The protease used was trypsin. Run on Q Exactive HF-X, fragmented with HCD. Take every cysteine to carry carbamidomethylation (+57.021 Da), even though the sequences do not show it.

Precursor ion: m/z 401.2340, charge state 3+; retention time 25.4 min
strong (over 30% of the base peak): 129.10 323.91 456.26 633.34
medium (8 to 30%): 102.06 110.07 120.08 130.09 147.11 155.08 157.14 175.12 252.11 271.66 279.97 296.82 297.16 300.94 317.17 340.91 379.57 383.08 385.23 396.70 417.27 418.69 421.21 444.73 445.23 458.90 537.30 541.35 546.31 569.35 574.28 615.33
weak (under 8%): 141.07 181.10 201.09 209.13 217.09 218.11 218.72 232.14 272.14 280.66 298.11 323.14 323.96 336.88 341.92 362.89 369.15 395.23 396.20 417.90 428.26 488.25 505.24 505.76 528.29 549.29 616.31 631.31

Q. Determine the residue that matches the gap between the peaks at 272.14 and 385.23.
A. Spacing 113.09 -> leucine or isoleucine (L/I), residue mass 113.08.

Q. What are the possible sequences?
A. DRLAISENRK - 99%

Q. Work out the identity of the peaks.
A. y1 147.11, y3 417.27, y3²⁺ 209.13, y4 546.31, y5 633.34, y5²⁺ 317.17, y9³⁺ 362.89, b2 272.14, b3 385.23, b4 456.26, b5 569.35, b9²⁺ 528.29, y1-H2O 129.10, y1-NH3 130.09, y5-H2O 615.33, y5-NH3 616.31, a4 428.26, a5 541.35, p-H2O³⁺ 395.23, imm E 102.06